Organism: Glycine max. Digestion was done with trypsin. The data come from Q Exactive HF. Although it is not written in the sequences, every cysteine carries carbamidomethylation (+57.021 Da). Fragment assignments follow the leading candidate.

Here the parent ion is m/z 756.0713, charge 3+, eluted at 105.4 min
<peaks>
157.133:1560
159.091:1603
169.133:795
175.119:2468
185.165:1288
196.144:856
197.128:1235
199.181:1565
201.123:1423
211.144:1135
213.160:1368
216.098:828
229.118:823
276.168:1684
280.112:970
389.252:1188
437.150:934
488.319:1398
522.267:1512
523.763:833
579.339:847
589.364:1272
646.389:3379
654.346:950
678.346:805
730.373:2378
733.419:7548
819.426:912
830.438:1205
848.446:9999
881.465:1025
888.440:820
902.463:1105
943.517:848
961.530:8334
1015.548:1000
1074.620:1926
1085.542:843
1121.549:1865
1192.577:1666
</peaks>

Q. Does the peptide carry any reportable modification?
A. No, none to report.

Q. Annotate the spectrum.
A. 175.12 [y1 +R] | 276.17 [y2 +T] | 389.25 [y3 +I] | 488.32 [y4 +V] | 589.36 [y5 +T] | 646.39 [y6 +G] | 733.42 [y7 +S] | 848.45 [y8 +D] | 961.53 [y9 +I] | 1074.62 [y10 +I] | 211.14 [b2 +LP] | 819.43 [b8] | 1121.55 [b12] | 1192.58 [b13 +A] | 830.44 [y8-H2O] | 943.52 [y9-H2O] | 654.35 [b7-H2O] | 888.44 [b9-H2O] | 169.13 [internal-PV-CO] | 185.17 [internal-VI-CO] | 197.13 [internal-PV] | 201.12 [internal-TV] | 213.16 [internal-VI] | 216.10 [internal-TGG] | 229.12 [internal-ID]

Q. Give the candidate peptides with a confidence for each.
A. LPVSSSTFSTGGAIIDSGTVITR
Confidence: 99%
Runners-up: none

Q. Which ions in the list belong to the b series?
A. b2, b8, b12 and b13.

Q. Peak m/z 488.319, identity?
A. m/z 488.319 is assigned as y4, that is, the last 4 residues (VITR), charge 1+.

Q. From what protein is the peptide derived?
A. Peptidase A1 domain-containing protein (LOC100791245, K7MQS3), residues 353 to 375 (not unique: other genes encoding it, 1).

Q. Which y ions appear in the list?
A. y1, y2, y3, y4, y5, y6, y7, y8, y9 and y10.